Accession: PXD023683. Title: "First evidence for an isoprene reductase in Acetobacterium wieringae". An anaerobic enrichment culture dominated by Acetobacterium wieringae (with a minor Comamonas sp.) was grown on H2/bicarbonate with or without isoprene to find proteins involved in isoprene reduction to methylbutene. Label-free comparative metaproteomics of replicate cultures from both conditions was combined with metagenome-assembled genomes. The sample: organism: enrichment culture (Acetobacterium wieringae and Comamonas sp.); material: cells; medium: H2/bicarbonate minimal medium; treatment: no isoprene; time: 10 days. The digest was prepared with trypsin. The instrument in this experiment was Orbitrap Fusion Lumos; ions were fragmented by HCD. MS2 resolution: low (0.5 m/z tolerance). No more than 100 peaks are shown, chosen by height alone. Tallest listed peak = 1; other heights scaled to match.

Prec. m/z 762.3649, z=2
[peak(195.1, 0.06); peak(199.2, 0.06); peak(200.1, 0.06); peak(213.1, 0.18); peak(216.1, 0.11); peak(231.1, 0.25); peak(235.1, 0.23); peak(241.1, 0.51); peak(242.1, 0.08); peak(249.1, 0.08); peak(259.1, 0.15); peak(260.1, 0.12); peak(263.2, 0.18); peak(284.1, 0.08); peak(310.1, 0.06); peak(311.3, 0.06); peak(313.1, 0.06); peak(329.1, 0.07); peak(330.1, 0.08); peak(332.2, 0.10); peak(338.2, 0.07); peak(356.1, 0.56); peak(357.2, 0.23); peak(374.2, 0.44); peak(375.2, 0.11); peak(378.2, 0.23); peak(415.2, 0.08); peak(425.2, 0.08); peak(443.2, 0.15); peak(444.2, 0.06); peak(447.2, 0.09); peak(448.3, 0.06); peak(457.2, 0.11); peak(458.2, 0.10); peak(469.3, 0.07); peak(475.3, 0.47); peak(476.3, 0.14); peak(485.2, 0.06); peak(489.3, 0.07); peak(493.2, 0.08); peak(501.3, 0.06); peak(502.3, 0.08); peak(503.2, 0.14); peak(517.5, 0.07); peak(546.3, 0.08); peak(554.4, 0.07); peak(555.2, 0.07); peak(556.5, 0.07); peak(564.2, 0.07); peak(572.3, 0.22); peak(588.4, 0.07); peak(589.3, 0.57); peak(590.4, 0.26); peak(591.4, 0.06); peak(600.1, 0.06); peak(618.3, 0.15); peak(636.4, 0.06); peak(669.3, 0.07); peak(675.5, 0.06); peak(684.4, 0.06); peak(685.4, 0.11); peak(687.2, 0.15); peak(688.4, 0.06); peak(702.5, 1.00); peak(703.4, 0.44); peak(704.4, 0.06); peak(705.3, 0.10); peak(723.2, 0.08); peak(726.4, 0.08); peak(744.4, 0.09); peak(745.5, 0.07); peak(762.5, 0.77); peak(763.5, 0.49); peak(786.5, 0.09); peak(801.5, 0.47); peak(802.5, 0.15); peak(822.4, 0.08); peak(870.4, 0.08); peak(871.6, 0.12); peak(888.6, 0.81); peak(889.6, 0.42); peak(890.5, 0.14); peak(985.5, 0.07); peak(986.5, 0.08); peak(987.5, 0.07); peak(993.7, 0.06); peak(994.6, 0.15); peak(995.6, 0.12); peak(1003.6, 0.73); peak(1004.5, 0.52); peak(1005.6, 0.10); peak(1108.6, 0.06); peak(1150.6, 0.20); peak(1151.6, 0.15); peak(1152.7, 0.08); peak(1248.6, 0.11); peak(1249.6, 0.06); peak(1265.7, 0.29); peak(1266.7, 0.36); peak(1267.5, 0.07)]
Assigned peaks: 231.1 -> a2, 241.1 -> b2-H2O, 259.1 -> b2, 356.1 -> b3-H2O, 374.2 -> b3 or y3, 457.2 -> y4-H2O, 475.3 -> y4, 476.3 -> y4 13C, 493.2 -> a4, 502.3 -> y9²⁺, 503.2 -> b4-H2O, 572.3 -> y5-NH3, 589.3 -> y5, 590.4 -> y5 13C, 618.3 -> b5-H2O, 636.4 -> b5, 684.4 -> y6-H2O, 685.4 -> y6-NH3, 702.5 -> y6, 703.4 -> y6 13C, 705.3 -> b6-H2O, 723.2 -> b6, 801.5 -> y7, 802.5 -> y7 13C, 822.4 -> b7, 871.6 -> y8-NH3, 888.6 -> y8, 889.6 -> y8 13C, 985.5 -> y9-H2O, 986.5 -> y9-NH3, 1003.6 -> y9, 1004.5 -> y9 13C, 1150.6 -> y10, 1151.6 -> y10 13C, 1248.6 -> y11-NH3, 1249.6 -> y11-NH3 13C, 1265.7 -> y11
Best hit: EEDFDSVINTNLK
Probability: 99%
PTMs: none | Molecular formula: C65H102N16O26 | Calculated mass: 1522.7151 Da | Error: +0.1 ppm | Intensity explained: 59% | Precursor neutral mass: 1522.715 Da | Residues whose order the peaks leave open: T10-K13